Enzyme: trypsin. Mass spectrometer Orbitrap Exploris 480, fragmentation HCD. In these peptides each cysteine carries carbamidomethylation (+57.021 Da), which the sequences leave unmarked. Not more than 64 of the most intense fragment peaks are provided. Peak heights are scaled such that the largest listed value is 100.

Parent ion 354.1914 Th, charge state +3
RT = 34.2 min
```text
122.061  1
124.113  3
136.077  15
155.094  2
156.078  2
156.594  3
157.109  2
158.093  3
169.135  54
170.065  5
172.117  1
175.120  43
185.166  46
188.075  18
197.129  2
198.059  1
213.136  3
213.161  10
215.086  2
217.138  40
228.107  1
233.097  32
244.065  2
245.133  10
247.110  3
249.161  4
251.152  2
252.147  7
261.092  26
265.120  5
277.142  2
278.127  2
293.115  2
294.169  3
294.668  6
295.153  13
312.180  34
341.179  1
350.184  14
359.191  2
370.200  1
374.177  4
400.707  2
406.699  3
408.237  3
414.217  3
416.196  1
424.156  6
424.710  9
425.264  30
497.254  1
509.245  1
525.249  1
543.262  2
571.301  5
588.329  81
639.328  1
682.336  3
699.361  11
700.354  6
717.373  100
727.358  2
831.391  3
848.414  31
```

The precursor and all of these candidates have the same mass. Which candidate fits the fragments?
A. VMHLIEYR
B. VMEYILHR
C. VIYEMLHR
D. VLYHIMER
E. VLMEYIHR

VLMEYIHR, labeled E. b and y ions matched in the spectrum: 1 for A, 5 for B, 8 for C, 4 for D and 12 for E.

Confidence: almost certain
Matched peaks:
* 136.077 = imm Y
* 156.594 = y2++
* 157.109 = y1-H2O
* 158.093 = y1-NH3
* 175.120 = y1
* 185.166 = a2
* 213.136 = y3++
* 213.161 = b2
* 217.138 = internal LM-CO
* 233.097 = internal ME-CO
* 245.133 = internal LM
* 251.152 = internal IH
* 261.092 = internal ME
* 265.120 = internal EY-CO
* 293.115 = internal EY
* 294.169 = y2-H2O
* 294.668 = y4++
* 295.153 = y2-NH3
* 312.180 = y2
* 350.184 = y5-H2O++
* 359.191 = y5++
* 374.177 = internal LME
* 408.237 = y3-NH3
* 414.217 = internal YIH
* 416.196 = y6-NH3++
* 424.156 = internal MEY
* 424.710 = y6++
* 425.264 = y3
* 543.262 = internal EYIH
* 571.301 = y4-NH3
* 588.329 = y4
* 699.361 = y5-H2O
* 717.373 = y5
* 831.391 = y6-NH3
* 848.414 = y6